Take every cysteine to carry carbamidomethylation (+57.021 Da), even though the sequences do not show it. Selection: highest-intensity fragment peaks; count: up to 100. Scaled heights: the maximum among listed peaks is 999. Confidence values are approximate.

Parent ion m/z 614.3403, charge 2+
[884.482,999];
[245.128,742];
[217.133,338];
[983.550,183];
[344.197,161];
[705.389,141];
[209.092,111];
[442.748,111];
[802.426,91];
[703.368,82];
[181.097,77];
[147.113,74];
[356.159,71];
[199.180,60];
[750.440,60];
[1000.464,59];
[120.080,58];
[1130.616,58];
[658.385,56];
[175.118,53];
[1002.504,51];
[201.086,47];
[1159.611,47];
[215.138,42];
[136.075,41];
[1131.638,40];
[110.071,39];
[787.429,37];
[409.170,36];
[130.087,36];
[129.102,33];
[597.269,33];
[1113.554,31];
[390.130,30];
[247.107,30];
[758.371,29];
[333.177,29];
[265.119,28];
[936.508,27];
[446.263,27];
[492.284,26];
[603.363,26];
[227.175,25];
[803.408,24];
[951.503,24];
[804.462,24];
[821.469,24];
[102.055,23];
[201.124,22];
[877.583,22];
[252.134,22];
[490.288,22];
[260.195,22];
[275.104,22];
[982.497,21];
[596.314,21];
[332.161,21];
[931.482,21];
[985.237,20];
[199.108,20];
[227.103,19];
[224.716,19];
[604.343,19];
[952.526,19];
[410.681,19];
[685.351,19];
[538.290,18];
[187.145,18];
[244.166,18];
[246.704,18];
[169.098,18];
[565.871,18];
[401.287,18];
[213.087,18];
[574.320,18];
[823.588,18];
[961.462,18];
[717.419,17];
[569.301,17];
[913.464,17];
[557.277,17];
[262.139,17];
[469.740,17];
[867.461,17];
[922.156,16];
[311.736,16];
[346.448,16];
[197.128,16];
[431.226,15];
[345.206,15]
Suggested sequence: PFVPEQELLR
Confidence: 99%
Calculated monoisotopic mass: 1226.6659 Da
Precursor mass error: +0.1 ppm
Explained intensity: 59%
Bonds covered: 7 of 9
Observed mass: 1226.666 Da
Order taken from the database: Q6-E7
Matched peaks: 175.12: y1, 401.29: y3, 658.39: y5, 787.43: y6, 884.48: y7, 442.75: y7++, 983.55: y8, 492.28: y8++, 1130.62: y9, 245.13: b2, 344.20: b3, 867.46: y7-NH3, 217.13: a2, 197.13: internal-VP, 199.11: internal-PE-CO, 199.18: internal-LL-CO, 209.09: internal-PE-H2O, 227.10: internal-PE, 227.18: internal-LL, 102.06: imm. E, 120.08: imm. F

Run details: The sample: run type: standard. The method of fragmentation was HCD. Material: synthetic peptides.